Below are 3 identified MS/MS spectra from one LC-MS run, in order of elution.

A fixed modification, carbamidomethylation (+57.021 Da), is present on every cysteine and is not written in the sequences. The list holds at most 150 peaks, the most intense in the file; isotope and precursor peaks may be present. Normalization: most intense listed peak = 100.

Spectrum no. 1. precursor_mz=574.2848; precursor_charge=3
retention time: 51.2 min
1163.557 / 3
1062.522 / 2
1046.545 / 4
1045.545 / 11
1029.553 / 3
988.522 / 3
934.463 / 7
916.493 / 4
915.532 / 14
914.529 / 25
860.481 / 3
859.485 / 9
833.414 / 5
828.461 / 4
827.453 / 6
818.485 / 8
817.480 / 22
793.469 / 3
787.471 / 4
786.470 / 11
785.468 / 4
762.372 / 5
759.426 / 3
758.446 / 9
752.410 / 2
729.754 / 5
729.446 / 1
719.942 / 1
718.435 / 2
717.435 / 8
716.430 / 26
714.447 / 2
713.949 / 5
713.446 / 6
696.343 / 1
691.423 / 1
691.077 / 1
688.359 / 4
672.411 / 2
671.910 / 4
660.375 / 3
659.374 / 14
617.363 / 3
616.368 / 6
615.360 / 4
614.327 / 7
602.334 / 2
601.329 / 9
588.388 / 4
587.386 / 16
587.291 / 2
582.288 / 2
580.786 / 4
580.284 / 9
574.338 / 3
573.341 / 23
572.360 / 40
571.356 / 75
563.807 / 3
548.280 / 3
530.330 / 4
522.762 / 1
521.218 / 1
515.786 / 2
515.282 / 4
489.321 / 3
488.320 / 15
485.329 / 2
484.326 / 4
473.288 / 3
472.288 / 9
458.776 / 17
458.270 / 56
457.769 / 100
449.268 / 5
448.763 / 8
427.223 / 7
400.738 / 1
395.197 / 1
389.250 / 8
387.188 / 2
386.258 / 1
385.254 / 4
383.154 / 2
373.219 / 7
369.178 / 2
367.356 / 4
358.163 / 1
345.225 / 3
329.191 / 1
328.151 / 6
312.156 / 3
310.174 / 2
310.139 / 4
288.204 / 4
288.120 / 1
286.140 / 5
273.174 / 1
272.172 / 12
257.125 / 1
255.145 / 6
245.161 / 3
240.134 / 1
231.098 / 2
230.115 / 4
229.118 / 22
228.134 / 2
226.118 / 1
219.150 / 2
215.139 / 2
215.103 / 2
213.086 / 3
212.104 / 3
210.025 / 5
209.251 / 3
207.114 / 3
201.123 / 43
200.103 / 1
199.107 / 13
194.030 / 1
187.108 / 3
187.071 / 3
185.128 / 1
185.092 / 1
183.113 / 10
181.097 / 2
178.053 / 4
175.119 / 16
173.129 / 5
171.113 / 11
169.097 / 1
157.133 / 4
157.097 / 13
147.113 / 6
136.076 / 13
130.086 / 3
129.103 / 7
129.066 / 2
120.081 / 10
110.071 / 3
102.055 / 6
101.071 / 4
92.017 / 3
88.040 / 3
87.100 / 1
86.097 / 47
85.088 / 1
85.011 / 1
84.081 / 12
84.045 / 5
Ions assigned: [(84.05, "Imm-E-H2O"), (84.08, "Imm-K-NH3"), (86.10, "Imm-L/I"), (87.10, "Imm-L/I isotope"), (88.04, "a1"), (101.07, "Imm-Q"), (102.06, "Imm-E"), (110.07, "Imm-H"), (129.10, "y1-H2O"), (130.09, "y1-NH3"), (136.08, "Imm-Y"), (147.11, "y1"), (201.12, "a2"), (229.12, "b2"), (310.17, "y2"), (358.16, "b3"), (522.76, "y9-H2O²⁺"), (548.28, "y4"), (582.29, "y10²⁺"), (762.37, "y6"), (833.41, "y7"), (934.46, "y8"), (1062.52, "y9"), (1163.56, "y10")]
ID: DLESLTQTADVTHYK (confidence 0.99)
Modified residues: none; Bond coverage: 10 of 14; Protein match: Argininosuccinate synthase (argG, P77973)

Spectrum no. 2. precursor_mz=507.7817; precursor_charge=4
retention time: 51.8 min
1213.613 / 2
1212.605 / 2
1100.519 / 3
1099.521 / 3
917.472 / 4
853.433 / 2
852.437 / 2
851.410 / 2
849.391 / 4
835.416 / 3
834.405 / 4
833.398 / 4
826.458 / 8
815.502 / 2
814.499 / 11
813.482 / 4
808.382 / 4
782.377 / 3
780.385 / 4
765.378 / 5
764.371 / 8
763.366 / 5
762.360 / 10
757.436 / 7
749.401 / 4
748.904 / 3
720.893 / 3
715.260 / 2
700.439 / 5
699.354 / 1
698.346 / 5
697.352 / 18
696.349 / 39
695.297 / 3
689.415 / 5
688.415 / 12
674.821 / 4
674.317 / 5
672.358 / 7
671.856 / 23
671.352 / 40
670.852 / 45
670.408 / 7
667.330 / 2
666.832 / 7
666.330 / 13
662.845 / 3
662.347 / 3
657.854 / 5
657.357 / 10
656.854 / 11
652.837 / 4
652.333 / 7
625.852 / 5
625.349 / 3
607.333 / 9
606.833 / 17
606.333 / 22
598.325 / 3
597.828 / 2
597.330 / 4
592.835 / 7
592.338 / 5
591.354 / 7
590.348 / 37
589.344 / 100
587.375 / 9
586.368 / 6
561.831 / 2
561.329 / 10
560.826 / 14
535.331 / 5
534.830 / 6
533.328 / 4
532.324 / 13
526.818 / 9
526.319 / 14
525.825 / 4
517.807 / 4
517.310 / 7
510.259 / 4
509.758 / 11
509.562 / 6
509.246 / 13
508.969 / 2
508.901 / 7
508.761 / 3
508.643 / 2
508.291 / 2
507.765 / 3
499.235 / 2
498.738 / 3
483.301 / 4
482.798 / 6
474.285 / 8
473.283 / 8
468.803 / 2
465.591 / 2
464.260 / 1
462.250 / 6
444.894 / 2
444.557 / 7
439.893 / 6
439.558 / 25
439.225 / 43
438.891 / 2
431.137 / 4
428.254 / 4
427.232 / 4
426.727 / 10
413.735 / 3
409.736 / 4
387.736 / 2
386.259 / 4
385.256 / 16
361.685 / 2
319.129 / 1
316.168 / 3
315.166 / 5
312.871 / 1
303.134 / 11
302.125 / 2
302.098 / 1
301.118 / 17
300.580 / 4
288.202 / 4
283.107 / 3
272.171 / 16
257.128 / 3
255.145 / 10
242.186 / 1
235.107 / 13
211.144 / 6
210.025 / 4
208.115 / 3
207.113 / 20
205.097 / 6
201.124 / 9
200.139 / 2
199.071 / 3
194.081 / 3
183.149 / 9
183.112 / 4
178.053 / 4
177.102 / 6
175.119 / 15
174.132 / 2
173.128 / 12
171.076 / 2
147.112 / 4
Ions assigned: [(175.12, "y1"), (242.19, "b2"), (255.15, "y2-NH3"), (272.17, "y2"), (385.26, "y3"), (386.26, "y3 isotope"), (482.80, "b8²⁺"), (483.30, "b8²⁺ isotope"), (517.31, "b9-H2O²⁺"), (526.32, "b9²⁺"), (526.82, "b9²⁺ isotope"), (532.32, "y4"), (533.33, "y4 isotope"), (589.34, "y5"), (590.35, "y5 isotope"), (591.35, "y5 2nd isotope"), (597.33, "b10-H2O²⁺"), (597.83, "b10-H2O²⁺ isotope"), (606.33, "b10²⁺"), (606.83, "b10²⁺ isotope"), (607.33, "b10²⁺ 2nd isotope"), (662.35, "b11-NH3²⁺"), (662.85, "b11-NH3²⁺ isotope"), (670.85, "b11²⁺"), (671.35, "b11²⁺ isotope"), (671.86, "b11²⁺ 2nd isotope"), (672.36, "b11²⁺ 3rd isotope"), (688.42, "y6"), (689.42, "y6 isotope"), (748.90, "b13²⁺"), (749.40, "b13²⁺ isotope")]
ID: KLEQVRPISCEVGFLPR (confidence 0.99)
Modified residues: only the fixed ones; Bond coverage: 10 of 16; Protein match: Polyribonucleotide nucleotidyltransferase (pnp, P72659)

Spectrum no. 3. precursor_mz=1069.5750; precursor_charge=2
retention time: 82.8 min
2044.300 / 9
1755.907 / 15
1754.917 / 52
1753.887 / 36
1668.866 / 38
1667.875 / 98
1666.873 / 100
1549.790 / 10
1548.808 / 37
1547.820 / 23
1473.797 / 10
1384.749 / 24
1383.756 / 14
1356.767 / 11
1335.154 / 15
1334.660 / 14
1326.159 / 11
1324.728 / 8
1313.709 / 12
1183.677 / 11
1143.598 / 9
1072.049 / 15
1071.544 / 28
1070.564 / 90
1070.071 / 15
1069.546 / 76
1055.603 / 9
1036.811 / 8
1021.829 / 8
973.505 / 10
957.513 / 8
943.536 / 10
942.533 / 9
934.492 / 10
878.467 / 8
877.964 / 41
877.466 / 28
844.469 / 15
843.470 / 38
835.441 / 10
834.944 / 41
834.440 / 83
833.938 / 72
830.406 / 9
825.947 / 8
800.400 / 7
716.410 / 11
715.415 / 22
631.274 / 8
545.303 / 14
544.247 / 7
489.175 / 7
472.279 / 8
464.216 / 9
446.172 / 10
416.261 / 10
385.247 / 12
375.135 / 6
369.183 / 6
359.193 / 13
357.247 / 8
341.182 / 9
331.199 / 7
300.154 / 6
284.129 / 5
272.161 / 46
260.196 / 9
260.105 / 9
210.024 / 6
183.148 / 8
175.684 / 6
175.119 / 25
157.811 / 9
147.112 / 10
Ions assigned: [(175.12, "y1"), (272.16, "b3"), (300.15, "internal-GLE"), (357.25, "a4"), (385.25, "b4"), (416.26, "y3"), (472.28, "b5"), (545.30, "y4"), (715.42, "y6"), (833.94, "y15²⁺"), (834.44, "y15²⁺ isotope"), (834.94, "y15²⁺ 2nd isotope"), (835.44, "y15²⁺ 3rd isotope"), (843.47, "y7"), (844.47, "y7 isotope"), (877.47, "y16²⁺"), (877.96, "y16²⁺ isotope"), (878.47, "y16²⁺ 2nd isotope"), (942.53, "y8"), (943.54, "y8 isotope"), (1055.60, "y9"), (1183.68, "y10"), (1383.76, "y12"), (1666.87, "y15"), (1667.88, "y15 isotope"), (1668.87, "y15 2nd isotope"), (1753.89, "y16")]
ID: TGIISPGEAEQLVQGLEQIR (confidence 0.99)
Modified residues: none; Bond coverage: 12 of 19; Protein match: Argininosuccinate lyase (argH, P73257)

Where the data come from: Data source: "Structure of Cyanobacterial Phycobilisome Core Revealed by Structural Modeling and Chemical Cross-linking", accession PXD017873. The biological source of the sample is Synechocystis sp. PCC 6803 substr. GT-S. Experimental condition: treatment: BS3 chemical cross-linking. Proteins were proteolysed with trypsin. The mass spectrometer used for acquisition was Q Exactive HF.